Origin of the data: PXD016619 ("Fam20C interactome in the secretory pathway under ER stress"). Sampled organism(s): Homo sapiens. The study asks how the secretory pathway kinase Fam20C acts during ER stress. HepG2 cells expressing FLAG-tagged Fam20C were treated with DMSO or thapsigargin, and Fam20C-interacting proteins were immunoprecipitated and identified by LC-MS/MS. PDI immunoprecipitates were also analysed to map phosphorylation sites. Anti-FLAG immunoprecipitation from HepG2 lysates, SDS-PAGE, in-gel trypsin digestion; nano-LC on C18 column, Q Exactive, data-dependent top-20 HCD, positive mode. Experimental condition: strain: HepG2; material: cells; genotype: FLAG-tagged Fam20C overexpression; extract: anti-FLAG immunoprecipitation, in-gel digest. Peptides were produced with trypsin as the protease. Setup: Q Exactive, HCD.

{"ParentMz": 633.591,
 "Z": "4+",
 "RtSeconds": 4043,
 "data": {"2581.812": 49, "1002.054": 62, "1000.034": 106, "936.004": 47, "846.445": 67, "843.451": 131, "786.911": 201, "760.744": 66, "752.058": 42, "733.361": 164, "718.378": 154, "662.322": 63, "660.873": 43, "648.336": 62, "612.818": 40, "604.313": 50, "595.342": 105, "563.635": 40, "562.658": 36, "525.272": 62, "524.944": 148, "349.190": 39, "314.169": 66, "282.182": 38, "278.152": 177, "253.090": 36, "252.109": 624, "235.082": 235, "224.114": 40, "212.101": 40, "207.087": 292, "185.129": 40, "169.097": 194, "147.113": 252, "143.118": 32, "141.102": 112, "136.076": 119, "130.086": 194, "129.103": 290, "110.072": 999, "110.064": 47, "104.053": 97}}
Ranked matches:
1. HNPAIEALLHDLSSQRITSVAMK (prob. 99%)
Formula: C109H183N33O34S; Bond coverage: 11 of 22; Protein match: Extracellular serine/threonine protein kinase FAM20C (FAM20C, Q8IXL6); Measured neutral mass: 2530.335 Da; Order not shown by the fragments: H1-N2, P3-I5, L12-V20
Peak assignments:
| m/z | ion |
|---|---|
| 147.113 | y(1) +K |
| 278.152 | y(2) +M |
| 349.190 | y(3) +A |
| 660.873 | y(12)++ |
| 718.378 | y(13)++ +D |
| 786.911 | y(14)++ +H |
| 524.944 | y(14)+++ |
| 843.451 | y(15)++ +L |
| 1000.034 | y(18)++ +EAL |
| 760.744 | y(21)+++ +PAI |
| 252.109 | b(2) +HN |
| 662.322 | b(6) |
| 733.361 | b(7) +A |
| 846.445 | b(8) +L |
| 129.103 | y(1)-H2O |
| 130.086 | y(1)-NH3 |
| 235.082 | b(2)-NH3 |
| 224.114 | a(2) |
| 141.102 | int(PA-CO) |
| 169.097 | int(PA) |
| 185.129 | int(AI) |
| 212.101 | int(NP) |
| 253.090 | int(HD) |
| 282.182 | int(PAI) |
| 314.169 | int(AIE) |
| 595.342 | int(PAIEAL) |
| 104.053 | M immonium |
| 110.072 | H immonium |